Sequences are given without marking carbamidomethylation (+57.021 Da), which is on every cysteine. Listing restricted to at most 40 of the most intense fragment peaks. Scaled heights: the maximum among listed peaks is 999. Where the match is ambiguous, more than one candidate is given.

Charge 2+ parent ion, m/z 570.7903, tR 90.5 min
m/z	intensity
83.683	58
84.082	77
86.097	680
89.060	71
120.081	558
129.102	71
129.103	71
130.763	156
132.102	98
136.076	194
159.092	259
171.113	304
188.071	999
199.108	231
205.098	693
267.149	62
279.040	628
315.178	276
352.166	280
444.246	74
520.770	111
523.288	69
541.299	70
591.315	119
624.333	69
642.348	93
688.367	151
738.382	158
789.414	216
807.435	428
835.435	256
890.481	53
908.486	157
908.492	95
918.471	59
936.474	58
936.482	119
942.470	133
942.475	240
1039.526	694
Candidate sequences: {"TPSDKLFFW": "very high, 99%"}
Mods: none | Molecular formula: C57H77N11O14 | Cleavages seen: 5 of 8 | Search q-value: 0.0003 | Neutral mass: 1139.566 Da
Identified fragments:
205.098: y1
352.166: y2
942.470: y7
1039.526: y8
199.108: b2
642.348: b6
789.414: b7
936.482: b8
624.333: b6-H2O
918.471: b8-H2O
171.113: a2
908.486: a8
444.246: int SDKL
541.299: int PSDKL
688.367: int PSDKLF
84.082: immonium K-NH3
86.097: immonium L/I
120.081: immonium F
159.092: immonium W

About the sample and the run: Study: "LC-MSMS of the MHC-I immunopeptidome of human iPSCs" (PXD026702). Taxonomy: Homo sapiens. No protease was added before measurement. Measurements were performed with Q Exactive HF as the instrument.